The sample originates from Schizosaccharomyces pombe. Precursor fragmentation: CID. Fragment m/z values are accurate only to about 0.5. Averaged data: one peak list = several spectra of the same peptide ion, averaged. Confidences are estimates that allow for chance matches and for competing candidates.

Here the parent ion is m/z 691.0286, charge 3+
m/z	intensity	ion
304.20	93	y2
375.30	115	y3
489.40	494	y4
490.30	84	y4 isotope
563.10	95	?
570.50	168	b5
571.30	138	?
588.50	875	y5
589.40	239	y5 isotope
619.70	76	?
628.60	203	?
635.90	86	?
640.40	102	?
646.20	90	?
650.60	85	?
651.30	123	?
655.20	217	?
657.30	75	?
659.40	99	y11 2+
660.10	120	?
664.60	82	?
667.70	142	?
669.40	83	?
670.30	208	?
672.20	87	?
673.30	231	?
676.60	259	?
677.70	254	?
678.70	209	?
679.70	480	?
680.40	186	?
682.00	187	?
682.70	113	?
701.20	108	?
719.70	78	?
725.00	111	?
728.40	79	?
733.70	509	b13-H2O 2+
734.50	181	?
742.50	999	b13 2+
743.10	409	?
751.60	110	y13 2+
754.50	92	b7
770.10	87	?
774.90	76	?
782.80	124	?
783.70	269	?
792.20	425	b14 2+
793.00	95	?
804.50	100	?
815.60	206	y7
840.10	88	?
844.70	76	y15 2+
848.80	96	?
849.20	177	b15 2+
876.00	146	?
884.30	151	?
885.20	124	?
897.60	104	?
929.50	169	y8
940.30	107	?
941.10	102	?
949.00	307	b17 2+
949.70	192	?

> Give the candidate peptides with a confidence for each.
VRQSVLADC(+57.02)LNNIVNAER (confident)

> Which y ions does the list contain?
y2, y3, y4, y5, y7, y8, y11, y13 and y15.

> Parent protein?
Small ribosomal subunit protein uS8A (rps2201, P0CT58), residues 2 to 19 (other genes whose proteins hold it: 1).

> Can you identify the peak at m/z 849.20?
Peak at m/z 849.20, assigned b15 2+: the first 15 residues (VRQSVLADCLNNIVN), charge 2+.